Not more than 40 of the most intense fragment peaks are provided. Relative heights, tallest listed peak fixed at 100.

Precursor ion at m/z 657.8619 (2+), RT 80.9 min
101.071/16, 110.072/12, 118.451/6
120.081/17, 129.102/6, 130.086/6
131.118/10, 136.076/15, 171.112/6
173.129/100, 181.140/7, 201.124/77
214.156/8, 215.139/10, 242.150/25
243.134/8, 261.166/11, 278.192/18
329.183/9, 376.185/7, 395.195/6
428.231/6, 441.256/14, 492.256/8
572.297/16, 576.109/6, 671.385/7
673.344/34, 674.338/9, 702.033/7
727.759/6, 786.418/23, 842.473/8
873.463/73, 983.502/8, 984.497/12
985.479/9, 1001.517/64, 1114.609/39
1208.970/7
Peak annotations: Imm-Q 101.071, Imm-Y 136.076, a2 173.129, y1 181.140, b2 201.124, internal-IQ-CO 214.156, internal-LT 215.139, internal-IQ 242.150, y2-NH3 261.166, y2 278.192, internal-IQS 329.183, y7-H2O++ 428.231, y3 441.256, y8-H2O++ 492.256, y4 572.297, y5 673.344, y7 873.463, y8-H2O 983.502, y8-NH3 984.497, y8 1001.517, y9 1114.609
Match: TVIQSLTMYPR(+6.02) - 99%
Bond coverage: 8 of 10
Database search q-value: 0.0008
Taxon: Homo sapiens
Observed mass: 1313.709 Da
Stretches of unproven order: T1-V2, S5-L6

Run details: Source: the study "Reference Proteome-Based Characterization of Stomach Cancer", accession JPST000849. The specimen is from Homo sapiens. Sample details: strain: SNU-1; material: cells; health: stomach cancer; fraction: fraction 7. For digestion, trypsin was used. The instrument was Q Exactive, and the fragmentation method was HCD.